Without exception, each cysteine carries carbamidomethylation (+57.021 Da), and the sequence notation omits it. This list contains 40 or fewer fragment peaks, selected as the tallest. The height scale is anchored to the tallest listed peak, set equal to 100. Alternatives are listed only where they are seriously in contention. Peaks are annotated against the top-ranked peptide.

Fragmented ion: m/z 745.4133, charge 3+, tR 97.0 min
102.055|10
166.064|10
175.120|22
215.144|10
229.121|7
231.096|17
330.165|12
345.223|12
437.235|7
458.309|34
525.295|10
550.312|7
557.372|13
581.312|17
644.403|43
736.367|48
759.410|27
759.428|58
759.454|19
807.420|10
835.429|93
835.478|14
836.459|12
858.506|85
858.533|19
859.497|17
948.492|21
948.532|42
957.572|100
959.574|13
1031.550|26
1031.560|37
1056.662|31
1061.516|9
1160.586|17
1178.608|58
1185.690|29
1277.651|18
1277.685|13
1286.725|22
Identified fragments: y1 at 175.12 | y3 at 345.22 | y4 at 458.31 | y5 at 557.37 | y6 at 644.40 | y7 at 759.43 | y8 at 858.51 | y9 at 957.57 | y10 at 1056.66 | y11 at 1185.69 | y12 at 1286.73 | b7 at 736.37 | b8 at 835.43 | b9 at 948.53 | b10++ at 525.30 | b11 at 1178.61 | b12 at 1277.69 | b10-H2O at 1031.55 | b11-H2O at 1160.59 | int. EV at 229.12 | int. TE at 231.10 | int. TEV at 330.17 | E immonium at 102.06
Shortlist:
  VHAELADVLTEVVVDSVLAVR	secure, 99%
Chemical formula: C99H168N26O32
Matched intensity: 75%
Backbone bonds with an ion: 13 of 20
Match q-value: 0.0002
Observed mass: 2233.218 Da

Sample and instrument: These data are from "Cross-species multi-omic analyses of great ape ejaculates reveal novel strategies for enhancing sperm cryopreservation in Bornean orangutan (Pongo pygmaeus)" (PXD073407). Organisms in this study: Pan troglodytes and Pongo pygmaeus. Sample conditions: material: sperm cells. The protease used was trypsin. The instrument used was Orbitrap Fusion.